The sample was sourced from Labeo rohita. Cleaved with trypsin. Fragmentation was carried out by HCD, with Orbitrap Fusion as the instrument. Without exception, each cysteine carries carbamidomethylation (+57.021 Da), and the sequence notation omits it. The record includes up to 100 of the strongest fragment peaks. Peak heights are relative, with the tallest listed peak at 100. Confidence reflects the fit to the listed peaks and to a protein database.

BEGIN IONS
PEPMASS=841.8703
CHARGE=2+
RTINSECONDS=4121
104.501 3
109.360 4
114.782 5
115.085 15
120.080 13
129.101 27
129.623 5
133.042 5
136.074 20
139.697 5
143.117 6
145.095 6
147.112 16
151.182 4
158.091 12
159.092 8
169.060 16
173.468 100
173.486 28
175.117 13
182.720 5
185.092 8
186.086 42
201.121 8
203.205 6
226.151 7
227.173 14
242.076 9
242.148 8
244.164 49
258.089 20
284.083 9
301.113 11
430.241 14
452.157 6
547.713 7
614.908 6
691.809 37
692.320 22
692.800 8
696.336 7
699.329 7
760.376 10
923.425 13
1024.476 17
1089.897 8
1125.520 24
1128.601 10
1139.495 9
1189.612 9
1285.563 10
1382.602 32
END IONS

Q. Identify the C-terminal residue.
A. K (lysine).

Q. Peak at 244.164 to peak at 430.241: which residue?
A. For a gap of 186.077, the match is tryptophan (W), with residue mass 186.079.

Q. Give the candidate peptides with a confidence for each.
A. NADPCTTYGCLWPK
Estimated confidence: 99%

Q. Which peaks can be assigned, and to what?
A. 147.11 -> y1+ +K, 244.16 -> y2+ +P, 430.24 -> y3+ +W, 760.38 -> y6+ +GCL, 1024.48 -> y8+ +TY, 1125.52 -> y9+ +T, 1285.56 -> y10+ +C, 1382.60 -> y11+ +P, 691.81 -> y11++, 186.09 -> b2+ +NA, 301.11 -> b3+ +D, 129.10 -> y1-H2O+, 226.15 -> y2-H2O+, 169.06 -> b2-NH3+, 284.08 -> b3-NH3+, 158.09 -> a2+, 258.09 -> int. PC, 133.04 -> Imm-C(cam), 136.07 -> Imm-Y, 159.09 -> Imm-W

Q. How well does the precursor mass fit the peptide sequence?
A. Computed m/z 841.8687, giving +1.9 ppm error.